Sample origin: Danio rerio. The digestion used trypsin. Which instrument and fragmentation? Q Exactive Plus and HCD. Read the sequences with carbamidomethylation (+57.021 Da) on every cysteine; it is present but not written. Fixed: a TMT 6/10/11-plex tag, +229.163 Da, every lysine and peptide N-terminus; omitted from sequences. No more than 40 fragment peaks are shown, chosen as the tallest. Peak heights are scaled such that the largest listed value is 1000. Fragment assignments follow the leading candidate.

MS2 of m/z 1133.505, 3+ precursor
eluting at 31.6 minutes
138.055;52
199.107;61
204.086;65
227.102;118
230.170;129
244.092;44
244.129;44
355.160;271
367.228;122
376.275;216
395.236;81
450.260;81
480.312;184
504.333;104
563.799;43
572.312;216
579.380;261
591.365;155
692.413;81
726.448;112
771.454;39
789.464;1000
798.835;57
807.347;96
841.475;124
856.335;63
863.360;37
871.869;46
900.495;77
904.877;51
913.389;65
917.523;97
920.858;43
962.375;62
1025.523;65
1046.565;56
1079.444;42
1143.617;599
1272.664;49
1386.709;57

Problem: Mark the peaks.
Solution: 376.275 [y1 +K]; 504.333 [y2 +Q]; 591.365 [y3 +S]; 692.413 [y4 +T]; 789.464 [y5 +P]; 395.236 [y5 2+]; 917.523 [y6 +Q]; 1046.565 [y7 +E]; 1143.617 [y8 +P]; 572.312 [y8 2+]; 1272.664 [y9 +E]; 1386.709 [y10 +N]; 367.228 [b1 +H]; 480.312 [b2 +I]; 579.380 [b3 +V]; 726.448 [b4 +F]; 841.475 [b5 +D]; 856.335 [b12 2+]; 920.858 [b13 2+ +E]; 771.454 [y5-H2O]; 900.495 [y6-NH3]; 450.260 [y6-H2O 2+]; 563.799 [y8-NH3 2+]; 1025.523 [b7-H3PO4]; 807.347 [b12-H3PO4 2+]; 871.869 [b13-H3PO4 2+]; 962.375 [b14-H2O 2+]; 1079.444 [b17-H3PO4 2+]; 199.107 [internal PT]; 227.102 [internal EP]; 244.092 [internal NE]; 355.160 [internal PEQ]; 230.170 [cleaved tag]

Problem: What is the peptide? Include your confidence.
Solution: HIVFDS(+79.97)DEDDNDETANEPEQPTSQK (prob. 99%)

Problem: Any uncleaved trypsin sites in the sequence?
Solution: No missed cleavages.

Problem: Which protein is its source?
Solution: Nucleolar protein 8 (nol8, A0A8M2BLC0), residues 838 to 862.

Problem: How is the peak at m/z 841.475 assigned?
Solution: That's b5 at m/z 841.475, in other words the first 5 residues (HIVFD), charge 1+.

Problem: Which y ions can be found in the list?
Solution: y1, y2, y3, y4, y5, y6, y7, y8, y9 and y10.